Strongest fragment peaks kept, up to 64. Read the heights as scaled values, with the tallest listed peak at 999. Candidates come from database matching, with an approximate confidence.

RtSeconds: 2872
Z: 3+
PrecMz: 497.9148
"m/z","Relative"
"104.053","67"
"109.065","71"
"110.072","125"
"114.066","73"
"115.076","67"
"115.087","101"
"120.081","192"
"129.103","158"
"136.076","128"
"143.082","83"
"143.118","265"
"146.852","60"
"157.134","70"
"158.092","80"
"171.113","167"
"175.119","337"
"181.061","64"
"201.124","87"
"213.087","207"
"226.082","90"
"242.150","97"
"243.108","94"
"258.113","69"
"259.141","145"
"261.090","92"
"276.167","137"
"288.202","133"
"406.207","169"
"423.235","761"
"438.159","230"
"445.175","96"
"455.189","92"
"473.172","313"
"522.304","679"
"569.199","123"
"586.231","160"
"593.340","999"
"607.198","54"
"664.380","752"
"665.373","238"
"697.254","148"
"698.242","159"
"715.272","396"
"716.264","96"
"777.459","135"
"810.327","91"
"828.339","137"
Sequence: QNPDMELAAVFTR
Certainty: almost certain
PTMs: none | Theoretical neutral mass: 1490.7188 Da | Precursor error: +2.5 ppm | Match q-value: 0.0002
Labelled peaks: 104.05: immonium M, 115.09: internal-AA-28, 120.08: immonium F, 143.08: internal-AA, 143.12: internal-AV-28, 158.09: y1-17, 171.11: internal-AV, 175.12: y1, 213.09: internal-PD, 226.08: b2-17, 242.15: internal-AAV, 243.11: b2, 259.14: y2-17, 261.09: internal-ME, 276.17: y2, 406.21: y3-17, 423.24: y3, 438.16: b4-17, 455.19: b4, 473.17: internal-PDME, 522.30: y4, 569.20: b5-17, 586.23: b5, 593.34: y5, 664.38: y6, 697.25: b6-18, 698.24: b6-17, 715.27: b6, 777.46: y7

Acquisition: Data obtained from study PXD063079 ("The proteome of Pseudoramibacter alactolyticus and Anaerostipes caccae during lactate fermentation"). Species listed for the study: Anaerostipes caccae and Pseudoramibacter alactolyticus. Sample details: material: cells; time: mid-exponential phase. Proteins were proteolysed with trypsin. Measured on Q Exactive (HCD).